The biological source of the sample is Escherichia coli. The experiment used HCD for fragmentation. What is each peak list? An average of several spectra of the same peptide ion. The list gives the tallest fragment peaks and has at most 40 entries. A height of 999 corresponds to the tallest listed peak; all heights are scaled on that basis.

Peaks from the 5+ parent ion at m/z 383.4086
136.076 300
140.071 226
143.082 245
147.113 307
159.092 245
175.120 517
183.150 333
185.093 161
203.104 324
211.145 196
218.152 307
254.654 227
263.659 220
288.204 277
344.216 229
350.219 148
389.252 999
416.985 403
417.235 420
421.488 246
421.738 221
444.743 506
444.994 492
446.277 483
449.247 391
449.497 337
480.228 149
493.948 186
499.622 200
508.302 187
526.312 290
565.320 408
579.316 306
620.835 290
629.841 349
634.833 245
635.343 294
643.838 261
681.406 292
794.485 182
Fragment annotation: 136.076 Y immonium, 159.092 W immonium, 175.120 y1+, 203.104 a2+, 254.654 y4-H2O++, 263.659 y4++, 288.204 y2+, 350.219 y9+++, 389.252 y3+, 449.247 internal PLHT, 499.622 y12+++, 508.302 y4-H2O+, 526.312 y4+
Call: TEWYREGRVPLHTLR, 0.90
Calculated mass: 1912.0068 Da
Cleavages seen: 6 of 14
Protein's organism: Escherichia coli
Order not shown by the fragments: T1-W3, Y4-E6, G7-L11